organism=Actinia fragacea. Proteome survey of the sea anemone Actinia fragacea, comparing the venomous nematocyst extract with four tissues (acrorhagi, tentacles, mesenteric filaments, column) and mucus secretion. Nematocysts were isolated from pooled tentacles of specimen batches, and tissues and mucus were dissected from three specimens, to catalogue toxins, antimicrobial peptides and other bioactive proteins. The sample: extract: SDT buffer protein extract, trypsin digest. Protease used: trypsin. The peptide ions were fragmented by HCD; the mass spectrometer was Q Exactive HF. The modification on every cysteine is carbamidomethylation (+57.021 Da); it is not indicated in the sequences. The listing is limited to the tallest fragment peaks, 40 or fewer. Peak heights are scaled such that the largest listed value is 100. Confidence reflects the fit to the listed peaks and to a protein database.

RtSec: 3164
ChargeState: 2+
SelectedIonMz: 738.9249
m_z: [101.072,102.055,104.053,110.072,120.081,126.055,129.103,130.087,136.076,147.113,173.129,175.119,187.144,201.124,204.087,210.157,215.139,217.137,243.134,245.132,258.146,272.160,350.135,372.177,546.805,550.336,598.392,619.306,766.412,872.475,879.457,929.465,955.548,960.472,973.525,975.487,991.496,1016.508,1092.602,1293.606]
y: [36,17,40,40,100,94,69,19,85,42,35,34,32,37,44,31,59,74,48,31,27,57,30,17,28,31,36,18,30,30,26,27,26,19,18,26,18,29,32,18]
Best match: SIAIHDLEPLLQK 0.99
Elemental formula: C67H113N17O20
Calculated mass: 1475.8348 Da
Bond coverage: 6 of 12
Specificity: one end was not made by the enzyme
Residues the ladder does not order: S1-I2, D6-E8, P9-Q12
Annotation: 129.103: y1-18, 272.160: b3, 147.113: y1, 110.072: Imm-H, 201.124: b2, 598.392: y5, 101.072: Imm-Q, 173.129: a2, 1092.602: y9, 546.805: y9^2, 258.146: y2-17, 955.548: y8, 879.457: b8, 130.087: y1-17, 102.055: Imm-E